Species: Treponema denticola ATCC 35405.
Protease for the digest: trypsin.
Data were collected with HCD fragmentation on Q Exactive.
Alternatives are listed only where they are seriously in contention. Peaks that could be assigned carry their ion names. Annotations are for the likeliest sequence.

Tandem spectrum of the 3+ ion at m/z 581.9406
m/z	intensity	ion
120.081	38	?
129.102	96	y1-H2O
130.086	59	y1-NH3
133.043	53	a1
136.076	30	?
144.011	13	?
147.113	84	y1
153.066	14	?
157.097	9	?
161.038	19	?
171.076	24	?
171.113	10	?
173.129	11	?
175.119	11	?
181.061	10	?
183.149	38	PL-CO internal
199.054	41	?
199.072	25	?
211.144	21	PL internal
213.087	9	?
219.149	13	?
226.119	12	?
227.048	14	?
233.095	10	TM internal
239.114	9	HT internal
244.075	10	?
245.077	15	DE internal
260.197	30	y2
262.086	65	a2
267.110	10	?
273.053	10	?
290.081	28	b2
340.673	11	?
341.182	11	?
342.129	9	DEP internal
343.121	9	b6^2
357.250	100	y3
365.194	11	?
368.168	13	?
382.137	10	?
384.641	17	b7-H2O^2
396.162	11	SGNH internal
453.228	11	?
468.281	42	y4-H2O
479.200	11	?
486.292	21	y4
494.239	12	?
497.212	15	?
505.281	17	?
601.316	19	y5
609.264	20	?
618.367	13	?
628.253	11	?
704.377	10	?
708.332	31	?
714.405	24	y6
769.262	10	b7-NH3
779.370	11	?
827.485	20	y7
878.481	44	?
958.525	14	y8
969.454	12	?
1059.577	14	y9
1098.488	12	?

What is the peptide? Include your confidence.
C(+57.02)ESGNHTMLLDEPLK
Confidence: confident, 99%